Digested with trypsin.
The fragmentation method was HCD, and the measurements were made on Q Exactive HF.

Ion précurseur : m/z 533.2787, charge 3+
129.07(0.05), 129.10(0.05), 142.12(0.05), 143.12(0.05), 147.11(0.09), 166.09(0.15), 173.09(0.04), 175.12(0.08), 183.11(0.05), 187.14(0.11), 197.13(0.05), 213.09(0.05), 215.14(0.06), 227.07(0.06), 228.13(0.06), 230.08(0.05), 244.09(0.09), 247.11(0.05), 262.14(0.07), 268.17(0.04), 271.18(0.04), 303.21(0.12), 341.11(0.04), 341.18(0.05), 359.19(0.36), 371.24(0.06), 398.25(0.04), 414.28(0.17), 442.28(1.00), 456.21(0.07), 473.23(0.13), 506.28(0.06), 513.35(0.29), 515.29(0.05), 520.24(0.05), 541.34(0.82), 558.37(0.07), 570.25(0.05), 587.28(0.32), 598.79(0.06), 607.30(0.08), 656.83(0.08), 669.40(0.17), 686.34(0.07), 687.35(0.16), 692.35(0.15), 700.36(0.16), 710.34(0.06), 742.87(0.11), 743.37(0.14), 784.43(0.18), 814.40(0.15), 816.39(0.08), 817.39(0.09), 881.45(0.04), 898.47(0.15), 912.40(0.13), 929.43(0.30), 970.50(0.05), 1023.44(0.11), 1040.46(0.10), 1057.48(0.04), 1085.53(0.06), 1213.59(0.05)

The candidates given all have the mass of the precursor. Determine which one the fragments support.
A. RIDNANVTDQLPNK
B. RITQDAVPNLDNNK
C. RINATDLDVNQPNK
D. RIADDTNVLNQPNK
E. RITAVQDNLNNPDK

Option E: RITAVQDNLNNPDK. Matches among the b and y ions: 1 for A, 4 for B, 3 for C, 1 for D and 17 for E.

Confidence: firm, 99%
Assignments: 442.28: b4 | 541.34: b5 | 359.19: y3 | 587.28: y5 | 929.43: y8 | 513.35: a5 | 784.43: b7 | 414.28: a4 | 669.40: b6 | 700.36: y6 | 898.47: b8 | 814.40: y7 | 473.23: y4 | 912.40: y8-NH3 | 187.14: internal IT-CO | 1040.46: y9-NH3 | 244.09: internal QD | 147.11: y1 | 262.14: y2 | 456.21: y4-NH3 | 371.24: b3 | 228.13: internal VQ | 506.28: b9^2 | 215.14: internal IT | 197.13: internal IT-H2O | 341.18: y3-H2O | 213.09: internal PD | 129.10: y1-H2O | 230.08: internal DN | 520.24: y9-H2O^2 | 570.25: y5-NH3 | 271.18: b5^2 | 1057.48: y9 | 881.45: b8-NH3 | 173.09: internal TA